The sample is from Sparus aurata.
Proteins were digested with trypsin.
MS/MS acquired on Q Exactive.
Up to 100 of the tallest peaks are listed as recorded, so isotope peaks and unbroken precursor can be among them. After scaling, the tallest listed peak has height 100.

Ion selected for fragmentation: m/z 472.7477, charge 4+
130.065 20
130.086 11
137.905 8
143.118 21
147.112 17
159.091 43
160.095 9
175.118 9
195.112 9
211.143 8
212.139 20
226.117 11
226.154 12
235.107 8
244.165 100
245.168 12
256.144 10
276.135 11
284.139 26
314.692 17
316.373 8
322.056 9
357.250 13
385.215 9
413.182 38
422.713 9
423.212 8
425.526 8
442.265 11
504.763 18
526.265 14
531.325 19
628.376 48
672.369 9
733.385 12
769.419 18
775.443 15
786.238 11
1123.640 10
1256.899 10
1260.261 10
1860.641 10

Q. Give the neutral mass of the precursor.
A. 1886.962 Da, where the mass equals 4 times (m/z − 1.00728).

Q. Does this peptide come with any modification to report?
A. Yes, the peptide carries oxidation on M2.

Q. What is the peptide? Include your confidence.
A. KM[+15.9949]PLKDDFQPWEIPK
Estimated confidence: confident

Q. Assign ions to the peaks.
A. [(130.086, "y1-17"), (147.112, "y1"), (159.091, "W immonium"), (160.095, "W immonium isotope"), (212.139, "b2-64"), (226.154, "y2-18"), (244.165, "y2"), (245.168, "y2 isotope"), (276.135, "b2"), (357.250, "y3"), (385.215, "y6^2"), (413.182, "int. PWE"), (422.713, "b7^2"), (423.212, "b7^2 isotope"), (526.265, "int. PWEI"), (672.369, "y5"), (769.419, "y6")]

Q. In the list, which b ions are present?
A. b2 and b7.

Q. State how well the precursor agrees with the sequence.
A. The theoretical value, m/z 472.7473, yields a relative error of +0.9 ppm.